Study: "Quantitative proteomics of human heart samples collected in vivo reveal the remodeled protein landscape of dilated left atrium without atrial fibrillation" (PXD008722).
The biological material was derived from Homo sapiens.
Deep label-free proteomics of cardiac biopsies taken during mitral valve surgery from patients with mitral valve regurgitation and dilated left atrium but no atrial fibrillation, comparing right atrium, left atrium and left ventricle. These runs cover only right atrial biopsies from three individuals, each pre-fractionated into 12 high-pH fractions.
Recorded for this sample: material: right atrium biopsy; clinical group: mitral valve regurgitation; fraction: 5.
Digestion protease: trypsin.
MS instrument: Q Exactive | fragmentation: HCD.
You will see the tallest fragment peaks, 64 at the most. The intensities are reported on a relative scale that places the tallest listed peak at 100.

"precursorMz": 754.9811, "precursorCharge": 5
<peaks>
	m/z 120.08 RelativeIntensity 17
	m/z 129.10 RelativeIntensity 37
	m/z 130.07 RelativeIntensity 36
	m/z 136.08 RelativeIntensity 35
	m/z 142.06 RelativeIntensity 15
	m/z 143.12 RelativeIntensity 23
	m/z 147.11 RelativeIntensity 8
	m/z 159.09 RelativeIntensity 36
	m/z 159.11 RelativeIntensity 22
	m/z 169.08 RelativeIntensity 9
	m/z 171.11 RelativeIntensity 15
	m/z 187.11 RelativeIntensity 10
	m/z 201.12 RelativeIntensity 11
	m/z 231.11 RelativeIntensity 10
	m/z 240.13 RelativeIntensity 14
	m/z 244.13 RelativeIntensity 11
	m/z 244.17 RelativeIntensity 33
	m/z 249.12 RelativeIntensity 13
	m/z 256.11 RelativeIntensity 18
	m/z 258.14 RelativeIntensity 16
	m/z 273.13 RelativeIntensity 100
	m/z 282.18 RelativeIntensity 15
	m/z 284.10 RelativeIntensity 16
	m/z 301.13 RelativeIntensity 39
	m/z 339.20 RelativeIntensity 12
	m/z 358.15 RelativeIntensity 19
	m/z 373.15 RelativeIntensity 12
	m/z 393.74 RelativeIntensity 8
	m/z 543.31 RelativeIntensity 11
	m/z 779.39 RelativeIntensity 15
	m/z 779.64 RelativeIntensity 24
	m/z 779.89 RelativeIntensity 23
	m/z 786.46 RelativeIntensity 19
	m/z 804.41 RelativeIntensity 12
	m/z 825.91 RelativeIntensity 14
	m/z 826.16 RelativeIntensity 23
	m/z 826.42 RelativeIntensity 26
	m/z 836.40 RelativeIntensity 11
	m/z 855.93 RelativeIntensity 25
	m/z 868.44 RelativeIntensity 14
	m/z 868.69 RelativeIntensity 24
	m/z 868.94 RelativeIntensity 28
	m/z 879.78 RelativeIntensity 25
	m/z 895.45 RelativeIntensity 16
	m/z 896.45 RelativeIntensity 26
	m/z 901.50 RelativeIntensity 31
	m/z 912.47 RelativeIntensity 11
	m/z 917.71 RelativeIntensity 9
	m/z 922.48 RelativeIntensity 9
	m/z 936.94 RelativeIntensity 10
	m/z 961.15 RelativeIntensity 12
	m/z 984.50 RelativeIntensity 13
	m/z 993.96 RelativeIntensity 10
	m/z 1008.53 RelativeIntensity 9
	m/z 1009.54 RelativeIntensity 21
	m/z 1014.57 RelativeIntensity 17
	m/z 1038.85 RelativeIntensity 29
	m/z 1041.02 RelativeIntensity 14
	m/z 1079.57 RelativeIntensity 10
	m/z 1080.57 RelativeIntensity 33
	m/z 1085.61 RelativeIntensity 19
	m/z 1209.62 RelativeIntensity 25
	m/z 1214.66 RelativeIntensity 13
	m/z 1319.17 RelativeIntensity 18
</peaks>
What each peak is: y1 147.11, y2 244.17, y6 786.46, y6^2+ 393.74, y7 901.50, y8 1014.57, y9 1085.61, y9^2+ 543.31, y10 1214.66, y14^2+ 855.93, y15^2+ 912.47, y17^2+ 1041.02, y20^3+ 804.41, y22^2+ 1319.17, y22^3+ 879.78, y23^3+ 922.48, y25^3+ 984.50, y26^3+ 1038.85, b2 301.13, b3 358.15, y1-18 129.10, b2-17 284.10, a2 273.13, int(GL-28) 143.12, int(SV-28) 159.11, int(GL) 171.11, int(SV) 187.11, int(LS) 201.12, int(KE-18) 240.13, int(DK) 244.13, int(KE) 258.14, imm(F) 120.08, imm(Y) 136.08, imm(W) 159.09
Best candidate: NWGLSVYADKPETTKEQLGEFYEALDC(+57.02)LRIPK (99%)
Mods: carbamidomethylation on C27
Precursor error: +0.8 ppm
Explained intensity: 58%
Backbone bonds with an ion: 17 of 31
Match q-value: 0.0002
Species: Homo sapiens
Precursor neutral mass: 3769.869 Da
Order not shown by the fragments: N1-W2, L4-V6, A8-D9, P11-E12, T13-K15, E16-Q17, G19-Y22, C27-I30